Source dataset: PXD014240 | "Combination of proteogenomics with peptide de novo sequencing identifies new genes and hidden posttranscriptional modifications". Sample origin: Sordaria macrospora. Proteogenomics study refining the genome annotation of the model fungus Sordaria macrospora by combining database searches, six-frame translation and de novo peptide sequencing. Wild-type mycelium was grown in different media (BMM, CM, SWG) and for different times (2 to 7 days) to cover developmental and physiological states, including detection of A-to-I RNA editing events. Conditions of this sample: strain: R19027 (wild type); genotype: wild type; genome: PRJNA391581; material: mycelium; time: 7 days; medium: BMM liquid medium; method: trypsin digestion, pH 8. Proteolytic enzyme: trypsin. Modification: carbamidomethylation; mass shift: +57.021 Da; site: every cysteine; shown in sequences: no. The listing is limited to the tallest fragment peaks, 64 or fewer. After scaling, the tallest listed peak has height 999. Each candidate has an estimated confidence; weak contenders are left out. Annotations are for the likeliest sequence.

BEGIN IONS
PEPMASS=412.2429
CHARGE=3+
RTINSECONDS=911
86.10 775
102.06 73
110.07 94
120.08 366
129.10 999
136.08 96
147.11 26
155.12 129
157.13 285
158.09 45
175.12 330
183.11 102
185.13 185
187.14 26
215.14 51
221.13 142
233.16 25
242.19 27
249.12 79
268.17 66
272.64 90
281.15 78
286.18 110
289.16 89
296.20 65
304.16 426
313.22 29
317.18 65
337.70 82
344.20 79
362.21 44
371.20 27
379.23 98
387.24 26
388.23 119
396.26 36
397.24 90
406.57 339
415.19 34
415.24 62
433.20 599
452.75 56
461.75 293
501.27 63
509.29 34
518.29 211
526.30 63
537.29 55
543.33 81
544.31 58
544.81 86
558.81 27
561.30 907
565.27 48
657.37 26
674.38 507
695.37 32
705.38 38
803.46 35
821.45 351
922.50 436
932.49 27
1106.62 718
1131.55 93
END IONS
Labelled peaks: 561.30 (y4+), 86.10 (Imm-L/I), 1106.62 (y9+), 433.20 (y3+), 674.38 (y5+), 922.50 (y7+), 304.16 (y2+), 120.08 (Imm-F), 821.45 (y6+), 406.57 (precursor-NH3+++), 175.12 (y1+), 461.75 (y7++), 157.13 (internal AL-CO), 518.29 (y8++), 185.13 (internal AL), 221.13 (internal TF-CO), 286.18 (internal ALT), 183.11 (b2-NH3+), 272.64 (y4-NH3++), 397.24 (b4-NH3+), 544.81 (y9-H2O++), 337.70 (y5++), 543.33 (b5-H2O+), 249.12 (internal TF), 344.20 (internal LTF-H2O), 281.15 (y4++), 102.06 (Imm-E), 268.17 (internal ALT-H2O), 296.20 (b3-NH3+), 544.31 (b5-NH3+), 452.75 (y7-H2O++), 215.14 (internal LT), 158.09 (y1-NH3+), 362.21 (internal LTF), 396.26 (b4-H2O+), 509.29 (y8-H2O++), 313.22 (b3+), 242.19 (internal LK), 187.14 (internal LT-CO)
Putative peptide: KALTFLKEER (secure)
Precursor mass error: -1.0 ppm; Explained intensity: 78%; Backbone bonds with an ion: 9 of 9; Protein match: Uncharacterized protein (SMACR_08610, A0A8S8ZIB3); Position in protein: 403-412